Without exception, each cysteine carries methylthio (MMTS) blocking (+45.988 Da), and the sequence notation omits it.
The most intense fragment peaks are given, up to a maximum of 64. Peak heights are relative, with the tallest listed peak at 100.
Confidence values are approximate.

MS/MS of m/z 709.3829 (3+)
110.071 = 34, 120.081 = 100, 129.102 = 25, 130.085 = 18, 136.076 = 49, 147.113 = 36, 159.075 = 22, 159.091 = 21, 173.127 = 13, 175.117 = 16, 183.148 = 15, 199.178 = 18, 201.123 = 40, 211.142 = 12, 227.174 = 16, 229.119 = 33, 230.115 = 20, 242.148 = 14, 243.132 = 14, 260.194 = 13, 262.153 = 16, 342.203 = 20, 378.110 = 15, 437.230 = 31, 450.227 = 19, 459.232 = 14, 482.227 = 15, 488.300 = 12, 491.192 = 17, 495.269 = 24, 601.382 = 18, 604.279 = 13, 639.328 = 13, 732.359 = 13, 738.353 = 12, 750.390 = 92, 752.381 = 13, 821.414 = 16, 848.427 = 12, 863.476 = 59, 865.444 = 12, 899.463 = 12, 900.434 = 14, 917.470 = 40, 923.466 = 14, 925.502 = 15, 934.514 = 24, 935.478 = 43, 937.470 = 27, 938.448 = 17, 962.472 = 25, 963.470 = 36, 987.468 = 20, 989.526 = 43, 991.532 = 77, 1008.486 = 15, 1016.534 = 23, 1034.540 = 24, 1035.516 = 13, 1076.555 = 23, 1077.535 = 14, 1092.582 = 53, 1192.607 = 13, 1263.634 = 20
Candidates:
* IWHPNISSVTGAICLDILK (90%)
Mods: only the fixed ones | Monoisotopic mass: 2125.1064 Da | Precursor mass error: +9.6 ppm | Bond coverage: 12 of 18 | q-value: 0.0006 | Protein's organism: Rattus norvegicus | Residues the ladder does not order: I1-H3, P4-S7, D16-I17
Ions assigned: y6 at 750.390; y9 at 991.532; y7 at 863.476; y10 at 1092.582; b8 at 935.478; internal-IS at 201.123; b8-18 at 917.470; y1 at 147.113; immonium H at 110.071; internal-LD at 229.119; b3 at 437.230; y1-18 at 129.102; y8 at 934.514; b9 at 1034.540; b9-18 at 1016.534; internal-TG at 159.075; immonium W at 159.091; internal-LDI at 342.203; internal-TGA at 230.115; b12 at 1263.634; y5 at 601.382; y1-17 at 130.085; internal-IL at 227.174; b8-18^2+ at 459.232; internal-GAI at 242.148; b11 at 1192.607; y2 at 260.194; internal-IS-28 at 173.127; y4 at 488.300; b7 at 848.427

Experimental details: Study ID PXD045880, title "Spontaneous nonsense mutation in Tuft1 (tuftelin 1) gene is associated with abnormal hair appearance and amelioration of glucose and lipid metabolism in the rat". Source organism: Rattus norvegicus. Sample details: strain: BXH6 recombinant inbred; material: liver; genotype: Tuft1 nonsense mutant. Peptides were produced with trypsin as the protease. How were the spectra acquired? On Orbitrap Exploris 480, using HCD.